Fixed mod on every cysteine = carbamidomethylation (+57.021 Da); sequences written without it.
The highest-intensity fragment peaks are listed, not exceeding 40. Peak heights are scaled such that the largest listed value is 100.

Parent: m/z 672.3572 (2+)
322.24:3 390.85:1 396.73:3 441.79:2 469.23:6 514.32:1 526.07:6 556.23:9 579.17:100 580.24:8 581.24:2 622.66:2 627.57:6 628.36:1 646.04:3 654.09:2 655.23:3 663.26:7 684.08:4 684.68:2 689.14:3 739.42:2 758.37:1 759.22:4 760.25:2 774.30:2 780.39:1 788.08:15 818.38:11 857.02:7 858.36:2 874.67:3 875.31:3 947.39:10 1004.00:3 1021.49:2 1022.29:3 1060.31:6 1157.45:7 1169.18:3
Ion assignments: 322.24 y(2), 469.23 y(3), 556.23 y(4), 655.23 y(5), 818.38 y(6), 947.39 y(7), 1060.31 y(8), 1157.45 y(9), 579.17 y(9) 2+, 622.66 y(10) 2+, 526.07 b(5), 689.14 b(6), 788.08 b(7), 875.31 b(8), 1022.29 b(9), 663.26 parent-H2O 2+
Matches:
1) VSPLEYVSFFR 99%
Elemental formula: C65H94N14O17 | Precursor error: +5.7 ppm | Share of listed intensity explained: 75% | Backbone bonds with an ion: 9 of 10 | Source protein: CvpA family protein (C8U37_10541, A0A2T5IMU3) | Position in protein: 160-170 | Residues whose order the peaks leave open: F10-R11

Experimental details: Organism: Trichococcus patagoniensis. Sample conditions: strain: DSM 18806T; material: cells; treatment: growth at 0 °C; extract: French press lysate, in-gel tryptic digest; fraction: gel slice b. Cleaved with trypsin. Instrument and fragmentation method: LTQ Orbitrap, CID. Fragment masses are of low resolution, good to about 0.5 m/z.